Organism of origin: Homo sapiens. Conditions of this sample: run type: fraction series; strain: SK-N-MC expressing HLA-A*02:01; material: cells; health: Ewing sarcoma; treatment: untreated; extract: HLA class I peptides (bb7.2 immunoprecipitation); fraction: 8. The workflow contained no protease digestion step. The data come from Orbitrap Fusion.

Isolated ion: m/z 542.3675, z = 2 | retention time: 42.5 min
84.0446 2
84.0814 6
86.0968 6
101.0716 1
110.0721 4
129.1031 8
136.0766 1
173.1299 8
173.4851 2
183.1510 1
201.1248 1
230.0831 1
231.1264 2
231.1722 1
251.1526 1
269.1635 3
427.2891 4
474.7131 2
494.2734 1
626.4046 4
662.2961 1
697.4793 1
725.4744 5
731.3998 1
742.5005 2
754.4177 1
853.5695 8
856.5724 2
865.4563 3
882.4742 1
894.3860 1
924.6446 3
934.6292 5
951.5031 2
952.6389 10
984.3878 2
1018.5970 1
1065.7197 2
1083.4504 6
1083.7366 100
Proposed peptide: KVLREVKVL
Reliability: 0.99
Formula: C50H94N14O12
Theoretical neutral mass: 1082.7176 Da
Explained intensity: 72%
Backbone bonds with an ion: 5 of 8
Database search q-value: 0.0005
Observed mass: 1082.720 Da
Residues whose order the peaks leave open: K1-V2, L3-E5
Ions assigned: y2 231.1722 | y7 856.5724 | b5 626.4046 | b6 725.4744 | b7 853.5695 | b7++ 427.2891 | b8 952.6389 | b8-H2O 934.6292 | a6 697.4793 | a8 924.6446 | precursor 1083.7366 | imm. E-H2O 84.0446 | imm. K-NH3 84.0814 | imm. L/I 86.0968